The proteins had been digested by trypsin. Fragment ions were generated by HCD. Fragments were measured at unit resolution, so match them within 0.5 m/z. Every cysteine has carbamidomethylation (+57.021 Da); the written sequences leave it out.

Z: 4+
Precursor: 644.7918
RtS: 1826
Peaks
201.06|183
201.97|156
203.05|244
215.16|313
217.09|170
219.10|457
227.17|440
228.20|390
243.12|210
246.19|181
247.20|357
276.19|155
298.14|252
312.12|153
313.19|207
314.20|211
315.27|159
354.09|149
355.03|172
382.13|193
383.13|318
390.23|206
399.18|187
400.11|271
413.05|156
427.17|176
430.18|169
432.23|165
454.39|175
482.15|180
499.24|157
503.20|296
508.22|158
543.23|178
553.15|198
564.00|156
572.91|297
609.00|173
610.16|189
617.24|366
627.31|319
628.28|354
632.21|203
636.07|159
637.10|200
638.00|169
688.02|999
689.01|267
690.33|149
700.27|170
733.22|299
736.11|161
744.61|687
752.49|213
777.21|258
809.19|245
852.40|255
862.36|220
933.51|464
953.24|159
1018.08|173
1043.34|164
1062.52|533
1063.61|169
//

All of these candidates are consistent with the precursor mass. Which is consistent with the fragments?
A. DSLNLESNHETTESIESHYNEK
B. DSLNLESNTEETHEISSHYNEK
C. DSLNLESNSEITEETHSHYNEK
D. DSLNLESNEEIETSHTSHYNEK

Best fit: C

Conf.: 99%
Fragment assignments: 276.19 y_2, 390.23 y_3, 553.15 y_4, 690.33 y_5, 777.21 y_6, 572.91 y_9++, 688.02 y_11++, 744.61 y_12++, 809.19 y_13++, 852.40 y_14++, 953.24 y_16++, 203.05 b_2, 430.18 b_4, 543.23 b_5, 298.14 b_3-H2O